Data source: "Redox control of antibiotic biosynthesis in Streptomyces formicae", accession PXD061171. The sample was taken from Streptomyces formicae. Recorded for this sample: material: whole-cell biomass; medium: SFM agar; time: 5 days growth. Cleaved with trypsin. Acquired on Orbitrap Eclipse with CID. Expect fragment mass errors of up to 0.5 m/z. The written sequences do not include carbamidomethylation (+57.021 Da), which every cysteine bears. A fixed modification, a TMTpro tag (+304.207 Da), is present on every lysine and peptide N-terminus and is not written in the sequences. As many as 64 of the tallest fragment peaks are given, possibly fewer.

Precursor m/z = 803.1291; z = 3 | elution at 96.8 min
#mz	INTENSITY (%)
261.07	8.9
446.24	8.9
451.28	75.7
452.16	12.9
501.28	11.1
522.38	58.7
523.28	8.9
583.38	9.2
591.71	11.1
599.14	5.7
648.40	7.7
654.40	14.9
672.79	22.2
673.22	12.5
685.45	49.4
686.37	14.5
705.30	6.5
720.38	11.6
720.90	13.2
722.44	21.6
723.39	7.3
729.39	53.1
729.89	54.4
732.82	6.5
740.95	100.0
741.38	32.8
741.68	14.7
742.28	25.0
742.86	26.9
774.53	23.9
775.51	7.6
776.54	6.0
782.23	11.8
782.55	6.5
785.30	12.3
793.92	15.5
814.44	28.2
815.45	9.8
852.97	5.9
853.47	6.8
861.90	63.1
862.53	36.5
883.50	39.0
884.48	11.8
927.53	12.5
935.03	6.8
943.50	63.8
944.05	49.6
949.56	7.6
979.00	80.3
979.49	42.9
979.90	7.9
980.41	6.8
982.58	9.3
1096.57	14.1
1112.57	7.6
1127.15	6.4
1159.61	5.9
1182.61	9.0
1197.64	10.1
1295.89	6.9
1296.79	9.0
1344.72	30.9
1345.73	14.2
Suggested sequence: AIATLSTGYLNALEYAK (0.99)
Modified residues: only the fixed ones; Formula: C98[13C]14H181N21[15N]4O32; Calculated mass: 2406.3656 Da; Intensity explained: 48%; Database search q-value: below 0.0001; Organism: Streptomyces formicae; Stretches of unproven order: A1-L5, S6-Y9
Ions assigned: 740.95 b(12)(2+); 979.00 b(16)(2+); 451.28 y(1); 943.50 b(15)(2+); 861.90 b(14)(2+); 522.38 y(2); 685.45 y(3); 814.44 y(4); 774.53 b(5); 686.37 y(3) M+1; 452.16 y(1) M+1; 927.53 y(5); 591.71 b(9)(2+); 501.28 b(8)-H2O(2+); 815.45 y(4) M+1; 1182.61 b(9); 523.28 y(2) M+1; 648.40 b(10)(2+); 775.51 b(5) M+1; 1112.57 y(7); 1295.89 b(10); 705.30 b(11)(2+); 852.97 b(14)-H2O(2+)